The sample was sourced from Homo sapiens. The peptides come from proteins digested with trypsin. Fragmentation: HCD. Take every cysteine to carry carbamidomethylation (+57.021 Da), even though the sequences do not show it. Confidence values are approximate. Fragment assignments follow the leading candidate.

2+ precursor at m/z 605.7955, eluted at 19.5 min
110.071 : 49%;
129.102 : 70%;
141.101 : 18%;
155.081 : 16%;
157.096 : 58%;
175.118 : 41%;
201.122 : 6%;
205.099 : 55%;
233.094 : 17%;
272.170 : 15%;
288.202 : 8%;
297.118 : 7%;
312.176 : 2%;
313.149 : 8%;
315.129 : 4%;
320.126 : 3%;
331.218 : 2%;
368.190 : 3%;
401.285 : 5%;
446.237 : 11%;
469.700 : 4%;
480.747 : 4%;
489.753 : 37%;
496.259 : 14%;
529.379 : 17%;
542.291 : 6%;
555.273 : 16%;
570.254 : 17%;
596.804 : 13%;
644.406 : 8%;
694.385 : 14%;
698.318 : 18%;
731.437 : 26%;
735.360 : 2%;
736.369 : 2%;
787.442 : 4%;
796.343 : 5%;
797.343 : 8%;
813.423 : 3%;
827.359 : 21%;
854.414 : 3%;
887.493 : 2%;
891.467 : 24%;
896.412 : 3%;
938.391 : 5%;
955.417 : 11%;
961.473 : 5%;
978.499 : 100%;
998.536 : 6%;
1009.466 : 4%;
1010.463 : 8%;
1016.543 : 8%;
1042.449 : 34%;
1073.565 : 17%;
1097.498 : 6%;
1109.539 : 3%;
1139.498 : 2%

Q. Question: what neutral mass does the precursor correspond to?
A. Take the m/z, subtract 1.00728, multiply what remains by 2, and you get 1209.576 Da.

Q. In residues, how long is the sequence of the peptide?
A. 10 residues in total.

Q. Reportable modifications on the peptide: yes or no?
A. None.

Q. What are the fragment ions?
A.
y1	175.12
a2	205.10
b2	233.09
y2	288.20
b3	320.13
y3	401.29
y7 2+	446.24
y8-H2O 2+	480.75
y8 2+	489.75
y4	529.38
y9 2+	555.27
y5	644.41
y6	731.44
y7	891.47
y8-NH3	961.47
y8	978.50
y9	1109.54

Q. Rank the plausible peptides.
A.
1. TMSCSDKILR, near certain, 99%

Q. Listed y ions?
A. y1, y2, y3, y4, y5, y6, y7, y8 and y9.

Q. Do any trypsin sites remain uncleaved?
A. 1 found, after K7.

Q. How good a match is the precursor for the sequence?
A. Since the calculated m/z is 605.7996, the error works out to -6.7 ppm.